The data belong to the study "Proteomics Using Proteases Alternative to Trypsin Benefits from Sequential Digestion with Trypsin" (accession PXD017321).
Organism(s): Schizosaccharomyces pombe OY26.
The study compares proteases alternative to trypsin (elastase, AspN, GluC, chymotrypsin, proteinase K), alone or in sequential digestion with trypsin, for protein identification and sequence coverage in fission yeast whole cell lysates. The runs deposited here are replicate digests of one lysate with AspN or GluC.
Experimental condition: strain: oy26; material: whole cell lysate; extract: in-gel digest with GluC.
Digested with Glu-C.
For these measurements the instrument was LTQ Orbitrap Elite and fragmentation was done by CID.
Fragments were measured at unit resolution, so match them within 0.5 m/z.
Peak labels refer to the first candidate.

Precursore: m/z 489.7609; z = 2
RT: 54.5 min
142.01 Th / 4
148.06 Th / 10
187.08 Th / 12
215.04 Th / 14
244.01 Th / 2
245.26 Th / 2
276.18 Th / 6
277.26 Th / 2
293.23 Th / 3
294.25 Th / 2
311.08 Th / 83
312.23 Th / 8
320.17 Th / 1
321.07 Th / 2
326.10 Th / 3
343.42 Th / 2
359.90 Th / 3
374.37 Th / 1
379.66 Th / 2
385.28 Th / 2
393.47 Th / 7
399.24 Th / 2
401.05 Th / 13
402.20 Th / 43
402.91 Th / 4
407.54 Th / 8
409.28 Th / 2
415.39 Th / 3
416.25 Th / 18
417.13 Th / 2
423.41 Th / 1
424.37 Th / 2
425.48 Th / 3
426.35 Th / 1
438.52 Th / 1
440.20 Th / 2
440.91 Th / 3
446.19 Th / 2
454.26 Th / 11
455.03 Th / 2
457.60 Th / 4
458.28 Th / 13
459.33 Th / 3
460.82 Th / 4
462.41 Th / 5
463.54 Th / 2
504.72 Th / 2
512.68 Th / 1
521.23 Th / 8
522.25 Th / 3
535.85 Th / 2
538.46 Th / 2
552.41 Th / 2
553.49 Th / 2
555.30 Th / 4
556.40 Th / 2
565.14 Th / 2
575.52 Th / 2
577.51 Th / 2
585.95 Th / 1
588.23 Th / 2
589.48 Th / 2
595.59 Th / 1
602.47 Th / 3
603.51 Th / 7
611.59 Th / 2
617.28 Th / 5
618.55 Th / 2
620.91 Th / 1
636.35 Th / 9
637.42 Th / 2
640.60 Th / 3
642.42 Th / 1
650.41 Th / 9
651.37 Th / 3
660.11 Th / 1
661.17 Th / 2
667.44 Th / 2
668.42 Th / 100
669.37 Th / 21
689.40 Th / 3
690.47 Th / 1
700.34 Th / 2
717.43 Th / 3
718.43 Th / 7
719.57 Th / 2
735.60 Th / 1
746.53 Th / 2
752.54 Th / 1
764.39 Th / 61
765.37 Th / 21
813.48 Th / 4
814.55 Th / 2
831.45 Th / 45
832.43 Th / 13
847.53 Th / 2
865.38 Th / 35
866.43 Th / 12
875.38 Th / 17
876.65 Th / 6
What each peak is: 148.06 (y1 +E) | 311.08 (y2 +Y) | 521.23 (y4 +PI) | 636.35 (y5 +D) | 764.39 (y6 +K) | 865.38 (y7 +T) | 215.04 (b2 +IT) | 458.28 (b4 +KD) | 555.30 (b5 +P) | 668.42 (b6 +I) | 831.45 (b7 +Y) | 416.25 (b7^2) | 326.10 (b3-17) | 650.41 (b6-18) | 813.48 (b7-18) | 187.08 (a2) | 459.33 (b4 iso1) | 522.25 (y4 iso1) | 556.40 (b5 iso1) | 637.42 (y5 iso1) | 669.37 (b6 iso1) | 765.37 (y6 iso1) | 814.55 (b7-18 iso1) | 832.43 (b7 iso1) | 866.43 (y7 iso1)
Candidates:
* ITKDPIYE | 99%
PTMs: none
Molecular formula: C45H71N9O15
Mass error: +0.3 ppm
Explained intensity: 65%
Backbone bonds with an ion: 7 of 7
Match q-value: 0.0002
Source protein: Protein hob1 (hob1, O74352)
Position in protein: 26-33
Observed mass: 977.507 Da